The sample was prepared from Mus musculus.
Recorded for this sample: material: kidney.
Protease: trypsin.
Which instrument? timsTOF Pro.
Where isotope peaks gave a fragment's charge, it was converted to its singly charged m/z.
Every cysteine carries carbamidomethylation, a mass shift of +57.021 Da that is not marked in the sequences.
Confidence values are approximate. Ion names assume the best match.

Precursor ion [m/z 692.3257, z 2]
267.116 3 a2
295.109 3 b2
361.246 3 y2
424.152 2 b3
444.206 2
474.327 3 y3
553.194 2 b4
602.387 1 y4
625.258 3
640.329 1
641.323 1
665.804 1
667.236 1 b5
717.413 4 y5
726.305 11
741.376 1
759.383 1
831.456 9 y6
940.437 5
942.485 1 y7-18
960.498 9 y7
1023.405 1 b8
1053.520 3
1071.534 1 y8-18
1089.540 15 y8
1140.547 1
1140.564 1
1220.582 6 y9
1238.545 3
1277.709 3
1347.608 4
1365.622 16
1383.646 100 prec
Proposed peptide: YMEENDQLK[hydroxyisobutyryl]K (prob. 0.90)
Elemental formula: C59H94N14O22S; Matched intensity: 74%; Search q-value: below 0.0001; Order not fixed by the main ion series: K9-K10